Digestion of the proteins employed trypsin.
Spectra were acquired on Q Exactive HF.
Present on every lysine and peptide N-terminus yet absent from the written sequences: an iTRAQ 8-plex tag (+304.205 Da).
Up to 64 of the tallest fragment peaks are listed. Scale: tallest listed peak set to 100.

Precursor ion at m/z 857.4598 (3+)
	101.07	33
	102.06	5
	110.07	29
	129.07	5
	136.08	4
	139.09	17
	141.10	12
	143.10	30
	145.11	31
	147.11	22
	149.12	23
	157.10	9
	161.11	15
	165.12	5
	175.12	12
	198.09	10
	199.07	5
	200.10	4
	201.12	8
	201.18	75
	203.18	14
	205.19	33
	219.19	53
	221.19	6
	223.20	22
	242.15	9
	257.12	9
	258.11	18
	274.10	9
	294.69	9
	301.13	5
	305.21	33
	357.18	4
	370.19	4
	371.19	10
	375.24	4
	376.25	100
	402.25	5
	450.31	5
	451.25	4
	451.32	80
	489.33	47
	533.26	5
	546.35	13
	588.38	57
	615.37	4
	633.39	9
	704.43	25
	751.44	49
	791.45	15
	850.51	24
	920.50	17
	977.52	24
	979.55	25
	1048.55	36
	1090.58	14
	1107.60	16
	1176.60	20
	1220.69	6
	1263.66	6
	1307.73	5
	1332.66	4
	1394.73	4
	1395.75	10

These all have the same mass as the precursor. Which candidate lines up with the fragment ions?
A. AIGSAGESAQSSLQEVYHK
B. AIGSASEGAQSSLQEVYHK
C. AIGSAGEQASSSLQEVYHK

AIGSASEGAQSSLQEVYHK, choice B. How many b and y ions match? 18 for A, 20 for B and 16 for C.

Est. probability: 99%
Interpreted peaks: 101.07 [Q immonium] | 102.06 [E immonium] | 110.07 [H immonium] | 129.07 [int(GA)] | 136.08 [Y immonium] | 200.10 [int(AQ)] | 201.12 [int(SL)] | 242.15 [int(LQ)] | 257.12 [int(GAQ)] | 258.11 [int(QE)] | 274.10 [int(SEG)] | 294.69 [y2++] | 301.13 [int(YH)] | 305.21 [cleaved tag] | 357.18 [int(QEV)] | 371.19 [int(LQE)] | 376.25 [b1] | 451.32 [y1] | 489.33 [b2] | 546.35 [b3] | 588.38 [y2] | 615.37 [b4-H2O] | 633.39 [b4] | 704.43 [b5] | 751.44 [y3] | 791.45 [b6] | 850.51 [y4] | 920.50 [b7] | 977.52 [b8] | 979.55 [y5] | 1048.55 [b9] | 1090.58 [y6-NH3] | 1107.60 [y6] | 1176.60 [b10] | 1220.69 [y7] | 1263.66 [b11] | 1307.73 [y8] | 1332.66 [b12-H2O]